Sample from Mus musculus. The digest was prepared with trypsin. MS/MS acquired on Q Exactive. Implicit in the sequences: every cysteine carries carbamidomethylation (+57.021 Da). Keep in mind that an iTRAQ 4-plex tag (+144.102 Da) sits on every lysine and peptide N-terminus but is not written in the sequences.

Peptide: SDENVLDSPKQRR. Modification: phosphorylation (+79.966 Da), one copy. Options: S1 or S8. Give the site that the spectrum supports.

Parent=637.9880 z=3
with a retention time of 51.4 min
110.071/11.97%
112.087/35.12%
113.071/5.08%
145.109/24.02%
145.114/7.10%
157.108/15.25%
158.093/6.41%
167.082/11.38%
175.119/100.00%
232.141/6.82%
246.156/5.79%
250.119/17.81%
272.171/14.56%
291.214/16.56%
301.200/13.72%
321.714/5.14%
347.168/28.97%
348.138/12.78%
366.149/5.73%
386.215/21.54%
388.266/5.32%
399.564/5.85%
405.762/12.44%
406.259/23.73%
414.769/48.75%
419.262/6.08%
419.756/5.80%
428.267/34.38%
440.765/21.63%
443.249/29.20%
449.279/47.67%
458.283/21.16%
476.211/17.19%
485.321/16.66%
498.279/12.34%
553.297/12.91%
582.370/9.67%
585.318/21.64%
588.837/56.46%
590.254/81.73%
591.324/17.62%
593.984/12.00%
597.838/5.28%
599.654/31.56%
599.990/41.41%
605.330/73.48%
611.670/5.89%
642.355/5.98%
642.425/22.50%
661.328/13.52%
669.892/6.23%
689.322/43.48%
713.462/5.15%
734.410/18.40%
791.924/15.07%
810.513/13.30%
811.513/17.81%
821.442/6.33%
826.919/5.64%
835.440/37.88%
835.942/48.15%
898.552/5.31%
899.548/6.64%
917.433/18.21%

S8 bears the modification, and the peptide is SDENVLDS[+79.9663]PKQRR. What is seen for b2 at 347.168, b4 at 590.254 and b5 at 689.322 fits S8 and does not fit S1.

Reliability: 0.99
Peak annotations:
175.119 y1
590.254 b4
605.330 p-H3PO4(3+)
414.769 y5(2+)
449.279 y6-H3PO4(2+)
689.322 b5
112.087 imm(R-NH3)
347.168 b2
145.109 whole tag
406.259 y5-NH3(2+)
734.410 y11-H3PO4(2+)
917.433 b7
476.211 b3
157.108 y1-H2O
791.924 y12-H3PO4(2+)
661.328 a5
232.141 b1
158.093 y1-NH3
669.892 y10-H3PO4(2+)
713.462 y4-H2O